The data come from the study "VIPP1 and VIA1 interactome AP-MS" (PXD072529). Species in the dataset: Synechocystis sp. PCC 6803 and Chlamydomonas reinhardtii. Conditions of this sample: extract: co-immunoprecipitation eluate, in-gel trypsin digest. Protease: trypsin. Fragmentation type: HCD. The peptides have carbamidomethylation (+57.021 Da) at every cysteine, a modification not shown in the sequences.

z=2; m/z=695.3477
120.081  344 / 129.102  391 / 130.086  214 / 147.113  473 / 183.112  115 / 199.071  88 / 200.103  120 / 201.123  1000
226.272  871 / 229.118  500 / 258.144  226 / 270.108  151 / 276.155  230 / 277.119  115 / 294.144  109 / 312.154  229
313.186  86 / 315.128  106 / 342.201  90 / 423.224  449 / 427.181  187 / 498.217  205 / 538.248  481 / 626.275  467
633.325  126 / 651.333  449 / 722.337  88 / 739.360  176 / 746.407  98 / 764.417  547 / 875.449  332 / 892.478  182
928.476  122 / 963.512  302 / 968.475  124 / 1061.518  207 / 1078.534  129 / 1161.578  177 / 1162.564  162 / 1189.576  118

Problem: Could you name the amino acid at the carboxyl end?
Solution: That is lysine (K).

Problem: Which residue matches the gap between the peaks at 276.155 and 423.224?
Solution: The difference is 147.069, which corresponds to phenylalanine (F), residue mass 147.068.

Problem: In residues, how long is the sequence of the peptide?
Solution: 12 residues in total.

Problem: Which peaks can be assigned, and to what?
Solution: 147.113 y1; 276.155 y2; 423.224 y3; 538.248 y4; 651.333 y5; 764.417 y6; 892.478 y7; 963.512 y8; 1078.534 y9; 1161.578 y10; 229.118 b2; 312.154 b3; 427.181 b4; 498.217 b5; 626.275 b6; 739.360 b7; 129.102 y1-H2O; 130.086 y1-NH3; 258.144 y2-H2O; 633.325 y5-H2O; 746.407 y6-H2O; 875.449 y7-NH3; 1061.518 y9-NH3; 294.144 b3-H2O; 722.337 b7-NH3; 201.123 a2; 199.071 int(T(-h2o)D); 200.103 int(AQ); 270.108 int(T(-h2o)DA); 277.119 int(FE); 313.186 int(AQI); 315.128 int(DAQ); 342.201 int(ILD); 120.081 F immonium

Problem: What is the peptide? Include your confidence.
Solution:
1. DLT(-h2o)DAQILDFEK (good)

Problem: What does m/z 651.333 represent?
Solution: m/z 651.333 is labelled y5, which refers to the last 5 residues (LDFEK), charge 1+.

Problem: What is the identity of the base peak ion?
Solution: m/z 201.123 is a2: the first 2 residues (DL), charge 1+, minus CO.

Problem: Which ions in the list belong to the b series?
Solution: b2, b3, b4, b5, b6 and b7.

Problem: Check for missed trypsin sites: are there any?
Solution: Zero missed sites.